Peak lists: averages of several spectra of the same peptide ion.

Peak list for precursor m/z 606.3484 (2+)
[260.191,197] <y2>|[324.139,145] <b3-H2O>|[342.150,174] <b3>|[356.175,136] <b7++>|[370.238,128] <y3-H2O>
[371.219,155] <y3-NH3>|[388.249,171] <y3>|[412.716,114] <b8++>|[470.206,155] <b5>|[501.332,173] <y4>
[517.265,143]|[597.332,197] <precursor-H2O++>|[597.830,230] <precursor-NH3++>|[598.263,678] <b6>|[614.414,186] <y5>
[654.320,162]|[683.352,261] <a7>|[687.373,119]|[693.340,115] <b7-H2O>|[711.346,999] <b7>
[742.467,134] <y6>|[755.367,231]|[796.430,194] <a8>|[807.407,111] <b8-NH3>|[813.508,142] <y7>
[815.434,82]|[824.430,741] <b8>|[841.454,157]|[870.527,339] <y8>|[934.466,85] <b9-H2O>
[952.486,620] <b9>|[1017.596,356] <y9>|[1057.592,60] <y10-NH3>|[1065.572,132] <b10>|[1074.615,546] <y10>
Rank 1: HGFGAQLLQLK
Posterior probability: 99%
Mods: none
Formula: C56H90N16O14
Monoisotopic mass: 1210.6822 Da
Share of listed intensity explained: 90%
Residues whose order the peaks leave open: none

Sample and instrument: The sample material stems from Zea mays. Peptide fragmentation: CID.